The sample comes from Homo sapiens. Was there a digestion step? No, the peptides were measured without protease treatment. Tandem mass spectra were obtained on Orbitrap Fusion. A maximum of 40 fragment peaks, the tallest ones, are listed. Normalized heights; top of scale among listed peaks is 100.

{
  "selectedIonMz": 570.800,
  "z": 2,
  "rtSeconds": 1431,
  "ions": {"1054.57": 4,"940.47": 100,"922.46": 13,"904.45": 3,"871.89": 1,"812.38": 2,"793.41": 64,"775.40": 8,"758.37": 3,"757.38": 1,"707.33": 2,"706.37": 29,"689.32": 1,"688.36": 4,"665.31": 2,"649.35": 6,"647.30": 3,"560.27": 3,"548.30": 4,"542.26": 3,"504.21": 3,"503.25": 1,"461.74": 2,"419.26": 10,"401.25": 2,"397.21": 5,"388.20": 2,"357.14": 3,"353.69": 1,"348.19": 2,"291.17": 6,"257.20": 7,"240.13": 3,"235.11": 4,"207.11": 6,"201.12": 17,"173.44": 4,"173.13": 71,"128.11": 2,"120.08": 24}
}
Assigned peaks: 120.08 -> imm. F, 173.13 -> a2, 201.12 -> b2, 207.11 -> int FS-28, 235.11 -> int FS, 291.17 -> y3, 348.19 -> b3, 353.69 -> y7^2, 388.20 -> y8-18^2, 397.21 -> y8^2, 401.25 -> y4-18, 419.26 -> y4, 461.74 -> y9-18^2, 548.30 -> y5, 649.35 -> y6, 688.36 -> y7-18, 706.37 -> y7, 775.40 -> y8-18, 793.41 -> y8, 922.46 -> y9-18, 940.47 -> y9
Putative peptide: SIFSGTEKGSK
Confidence: 0.99
Modified residues: none
Chemical formula: C49H81N13O18
Calculated monoisotopic mass: 1139.5823 Da
Protein: Serine/threonine-protein kinase PAK 2 (PAK2, Q13177)
Protein positions: 55-65
Protein's organism: Homo sapiens
Precursor neutral mass: 1139.585 Da
Stretches of unproven order: S1-I2, G9-K11